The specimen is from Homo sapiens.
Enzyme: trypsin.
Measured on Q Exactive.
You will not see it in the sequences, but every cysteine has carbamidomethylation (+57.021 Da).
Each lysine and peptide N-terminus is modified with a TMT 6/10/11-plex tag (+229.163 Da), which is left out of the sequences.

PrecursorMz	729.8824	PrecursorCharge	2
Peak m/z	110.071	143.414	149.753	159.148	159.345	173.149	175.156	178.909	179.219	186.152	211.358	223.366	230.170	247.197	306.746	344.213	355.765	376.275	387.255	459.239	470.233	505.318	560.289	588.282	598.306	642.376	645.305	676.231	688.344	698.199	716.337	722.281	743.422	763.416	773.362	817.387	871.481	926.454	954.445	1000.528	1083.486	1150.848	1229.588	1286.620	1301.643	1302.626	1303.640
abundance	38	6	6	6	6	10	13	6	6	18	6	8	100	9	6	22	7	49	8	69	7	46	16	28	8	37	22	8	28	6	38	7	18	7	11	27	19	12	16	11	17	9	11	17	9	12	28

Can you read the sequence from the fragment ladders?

Since the precursor at m/z 729.8824 has charge 2+, its neutral mass is 1457.750 Da.

y-ion series, C-terminus onward, starting at 19.018 (water plus a proton):
y1 376.275: +357.257 = K(+229.16)
y2 505.318: +129.043 = E
y3 642.376: +137.058 = H
y4 743.422: +101.046 = T
y? 871.481: +128.059 = a mass that would fit Q, or A + G
y? 1000.528: +129.047 = E
Delta mass, final y ion to intact peptide (MH+): 458.23 = a mass that would fit D + N, after taking off the terminal +229.16

b ladder from the N-terminus, baseline proton = 1.007:
b1 344.213: +343.206 = N with the terminal +229.16
b2 459.239: +115.026 = D
b3 588.282: +129.043 = E
b4 645.305: +57.023 = G
b5 716.337: +71.032 = A
b6 817.387: +101.050 = T
b7 954.445: +137.058 = H
b8 1083.486: +129.041 = E
Step from the final b ion to the whole peptide (MH+ - H2O): 357.26 = K(+229.16)

Sequence matched: NDEGATHEK (theoretical mass 1457.752 Da).

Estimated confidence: 99%
Peak annotations: 110.071 -> H immonium, 230.170 -> tag ion, 344.213 -> b1, 376.275 -> y1, 459.239 -> b2, 505.318 -> y2, 560.289 -> a3, 588.282 -> b3, 642.376 -> y3, 645.305 -> b4, 688.344 -> a5, 716.337 -> b5, 743.422 -> y4, 817.387 -> b6, 871.481 -> y6, 926.454 -> a7, 954.445 -> b7, 1000.528 -> y7, 1083.486 -> b8